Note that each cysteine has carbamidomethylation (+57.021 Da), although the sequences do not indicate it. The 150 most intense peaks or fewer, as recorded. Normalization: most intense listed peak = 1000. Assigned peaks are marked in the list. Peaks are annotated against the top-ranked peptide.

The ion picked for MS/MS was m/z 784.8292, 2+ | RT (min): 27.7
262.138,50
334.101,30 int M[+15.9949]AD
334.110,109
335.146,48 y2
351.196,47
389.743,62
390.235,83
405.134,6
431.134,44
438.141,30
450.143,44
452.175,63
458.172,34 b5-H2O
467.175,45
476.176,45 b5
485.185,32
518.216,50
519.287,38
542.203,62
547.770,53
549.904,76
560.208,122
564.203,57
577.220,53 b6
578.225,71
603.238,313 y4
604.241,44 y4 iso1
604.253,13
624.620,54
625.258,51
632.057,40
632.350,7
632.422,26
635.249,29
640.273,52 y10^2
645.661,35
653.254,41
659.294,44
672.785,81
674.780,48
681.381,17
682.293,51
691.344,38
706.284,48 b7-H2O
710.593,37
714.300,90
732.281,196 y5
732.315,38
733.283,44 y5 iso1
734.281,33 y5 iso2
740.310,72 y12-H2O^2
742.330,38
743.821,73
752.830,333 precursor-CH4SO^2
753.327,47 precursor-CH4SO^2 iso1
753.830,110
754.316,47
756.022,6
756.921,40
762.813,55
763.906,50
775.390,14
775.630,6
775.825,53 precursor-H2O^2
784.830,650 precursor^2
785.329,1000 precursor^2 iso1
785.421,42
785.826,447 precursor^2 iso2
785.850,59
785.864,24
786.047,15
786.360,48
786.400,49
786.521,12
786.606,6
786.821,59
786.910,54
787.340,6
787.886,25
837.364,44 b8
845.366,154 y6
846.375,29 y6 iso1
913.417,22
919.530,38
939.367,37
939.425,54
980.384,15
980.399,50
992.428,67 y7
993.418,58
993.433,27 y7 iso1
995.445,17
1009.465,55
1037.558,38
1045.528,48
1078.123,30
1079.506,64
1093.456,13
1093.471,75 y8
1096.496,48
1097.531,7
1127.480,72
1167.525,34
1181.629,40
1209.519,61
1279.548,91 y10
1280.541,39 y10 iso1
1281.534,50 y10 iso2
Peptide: AAM[+15.9949]ADTFLEHMCR
ID confidence: 99%
Alternatives: nothing close
Modified residues: oxidation on M3
Monoisotopic mass: 1567.6582 Da
Bond coverage: 7 of 12
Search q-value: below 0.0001
Neutral mass: 1567.644 Da

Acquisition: Protease used: trypsin. The mass spectrometer was timsTOF Pro.